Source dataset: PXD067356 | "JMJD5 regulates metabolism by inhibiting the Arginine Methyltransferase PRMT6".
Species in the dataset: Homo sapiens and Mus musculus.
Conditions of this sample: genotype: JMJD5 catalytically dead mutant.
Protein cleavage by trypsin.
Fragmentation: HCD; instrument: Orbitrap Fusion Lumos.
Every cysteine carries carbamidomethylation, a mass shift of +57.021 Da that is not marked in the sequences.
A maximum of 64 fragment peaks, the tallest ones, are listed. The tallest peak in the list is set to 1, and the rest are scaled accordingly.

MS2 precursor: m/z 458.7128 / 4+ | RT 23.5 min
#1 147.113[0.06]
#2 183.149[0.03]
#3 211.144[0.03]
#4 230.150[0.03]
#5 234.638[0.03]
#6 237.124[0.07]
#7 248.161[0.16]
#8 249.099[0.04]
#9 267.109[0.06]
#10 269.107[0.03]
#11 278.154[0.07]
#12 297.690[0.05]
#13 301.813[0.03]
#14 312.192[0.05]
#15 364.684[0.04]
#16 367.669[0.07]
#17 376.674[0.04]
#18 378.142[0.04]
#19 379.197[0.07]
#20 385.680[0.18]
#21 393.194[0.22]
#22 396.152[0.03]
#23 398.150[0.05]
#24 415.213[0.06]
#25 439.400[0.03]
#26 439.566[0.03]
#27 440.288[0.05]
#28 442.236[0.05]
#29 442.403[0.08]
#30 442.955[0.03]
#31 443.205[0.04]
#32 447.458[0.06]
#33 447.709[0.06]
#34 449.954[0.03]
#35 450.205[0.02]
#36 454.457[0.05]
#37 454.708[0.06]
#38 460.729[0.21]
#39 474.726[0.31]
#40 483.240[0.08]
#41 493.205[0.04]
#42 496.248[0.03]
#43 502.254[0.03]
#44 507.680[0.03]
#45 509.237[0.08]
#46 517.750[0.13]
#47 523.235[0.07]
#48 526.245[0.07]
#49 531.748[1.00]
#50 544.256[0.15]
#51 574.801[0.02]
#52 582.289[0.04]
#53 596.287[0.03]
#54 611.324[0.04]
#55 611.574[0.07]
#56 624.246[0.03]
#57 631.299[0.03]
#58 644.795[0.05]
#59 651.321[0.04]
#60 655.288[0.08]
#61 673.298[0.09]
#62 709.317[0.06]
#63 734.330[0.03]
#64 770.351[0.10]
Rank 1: RDRWNGYNPEEHMK [99%]
Modified residues: none; Monoisotopic mass: 1830.8220 Da; Error: +0.1 ppm; Intensity explained: 61%; Bonds covered: 9 of 13; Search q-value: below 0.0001
Identified fragments:
y1: 147.113
EH-H2O internal: 249.099
EH internal: 267.109
HM internal: 269.107
y2: 278.154
b5 2+: 364.684
y6-H2O 2+: 376.674
EEH-H2O internal: 378.142
y6 2+: 385.680
b6 2+: 393.194
EEH internal: 396.152
EHM internal: 398.150
y3: 415.213
prec-NH3 4+: 454.457
prec-NH3 4+ isotope: 454.708
b7 2+: 474.726
PEEH internal: 493.205
b8-NH3 2+: 523.235
y4-H2O: 526.245
b8 2+: 531.748
y4: 544.256
PEEHM internal: 624.246
b10 2+: 644.795
y5-H2O: 655.288
y5: 673.298
b11 2+: 709.317
y6: 770.351